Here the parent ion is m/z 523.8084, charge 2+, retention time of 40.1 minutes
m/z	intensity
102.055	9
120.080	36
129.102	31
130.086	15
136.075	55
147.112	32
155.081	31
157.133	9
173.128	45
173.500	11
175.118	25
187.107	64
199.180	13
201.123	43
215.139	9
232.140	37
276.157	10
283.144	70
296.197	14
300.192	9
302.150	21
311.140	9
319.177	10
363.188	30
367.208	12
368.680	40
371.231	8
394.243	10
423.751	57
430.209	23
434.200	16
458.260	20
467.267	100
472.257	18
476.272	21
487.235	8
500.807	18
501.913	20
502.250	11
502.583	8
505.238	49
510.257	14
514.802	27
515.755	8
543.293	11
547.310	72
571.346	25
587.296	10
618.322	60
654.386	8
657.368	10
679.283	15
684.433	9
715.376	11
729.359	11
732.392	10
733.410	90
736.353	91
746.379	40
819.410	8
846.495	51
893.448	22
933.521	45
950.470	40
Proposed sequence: LSIK[Carboxymethyl]AISEK (0.75)
Fragment matches:
imm(E): 102.055
y1-H2O: 129.102
y1-NH3: 130.086
y1: 147.112
a2: 173.128
b2: 201.123
y2: 276.157
b3-H2O: 296.197
IK[Carboxymethyl] internal: 300.192
y3: 363.188
y6^2: 367.208
IK[Carboxymethyl]A internal: 371.231
y7^2: 423.751
y4-H2O: 458.260
y8^2: 467.267
y4: 476.272
p-H2O^2: 514.802
y5: 547.310
b5: 571.346
b6: 684.433
y6: 733.410
y7: 846.495
y8: 933.521

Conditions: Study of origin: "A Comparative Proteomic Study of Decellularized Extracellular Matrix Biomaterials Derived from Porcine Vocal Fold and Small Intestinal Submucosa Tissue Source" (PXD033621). Source species: Sus scrofa. Experimental condition: material: vocal fold; treatment: decellularized. Proteins were subjected to digestion with trypsin. Data were collected on Orbitrap Fusion.